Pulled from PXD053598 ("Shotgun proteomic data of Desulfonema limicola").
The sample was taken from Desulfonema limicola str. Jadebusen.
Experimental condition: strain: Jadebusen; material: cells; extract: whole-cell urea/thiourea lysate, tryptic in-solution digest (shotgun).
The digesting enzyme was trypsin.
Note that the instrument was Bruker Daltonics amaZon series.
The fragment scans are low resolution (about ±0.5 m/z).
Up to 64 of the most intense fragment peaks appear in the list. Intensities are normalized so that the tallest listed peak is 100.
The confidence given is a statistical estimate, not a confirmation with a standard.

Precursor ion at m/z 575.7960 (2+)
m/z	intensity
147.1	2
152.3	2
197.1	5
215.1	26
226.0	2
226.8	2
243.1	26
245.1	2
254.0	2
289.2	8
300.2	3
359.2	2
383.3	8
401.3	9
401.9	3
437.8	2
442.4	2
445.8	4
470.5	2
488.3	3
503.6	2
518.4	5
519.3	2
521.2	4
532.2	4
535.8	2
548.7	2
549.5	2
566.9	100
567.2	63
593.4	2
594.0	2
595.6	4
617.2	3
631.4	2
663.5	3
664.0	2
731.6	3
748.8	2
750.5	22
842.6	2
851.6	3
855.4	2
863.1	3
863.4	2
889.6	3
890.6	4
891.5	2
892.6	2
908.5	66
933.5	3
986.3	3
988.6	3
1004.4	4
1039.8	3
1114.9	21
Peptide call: LEGTSC(cam)TIAAK (prob. 99%)
Modified residues: carbamidomethylation on C6; Chemical formula: C47H83N13O18S; Precursor error: +6.5 ppm; Bond coverage: 7 of 10; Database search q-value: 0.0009; Source protein: Large ribosomal subunit protein bL9 (rplI, A0A975GGI1); Taxon: Desulfonema limicola; Measured neutral mass: 1149.577 Da; Order not shown by the fragments: L1-E2, C6-I8
Peaks accounted for:
147.1	2	y1
152.3	2	?
197.1	5	?
215.1	26	a2
226.0	2	?
226.8	2	?
243.1	26	b2
245.1	2	?
254.0	2	?
289.2	8	y3
300.2	3	b3
359.2	2	?
383.3	8	b4-18
401.3	9	b4
401.9	3	?
437.8	2	?
442.4	2	?
445.8	4	?
470.5	2	?
488.3	3	b5
503.6	2	?
518.4	5	?
519.3	2	?
521.2	4	?
532.2	4	?
535.8	2	?
548.7	2	?
549.5	2	?
566.9	100	precursor-18^2
567.2	63	?
593.4	2	?
594.0	2	?
595.6	4	?
617.2	3	?
631.4	2	?
663.5	3	y6
664.0	2	?
731.6	3	?
748.8	2	?
750.5	22	y7
842.6	2	?
851.6	3	y8
855.4	2	?
863.1	3	?
863.4	2	?
889.6	3	?
890.6	4	?
891.5	2	?
892.6	2	?
908.5	66	y9
933.5	3	b9
986.3	3	?
988.6	3	?
1004.4	4	b10
1039.8	3	?
1114.9	21	?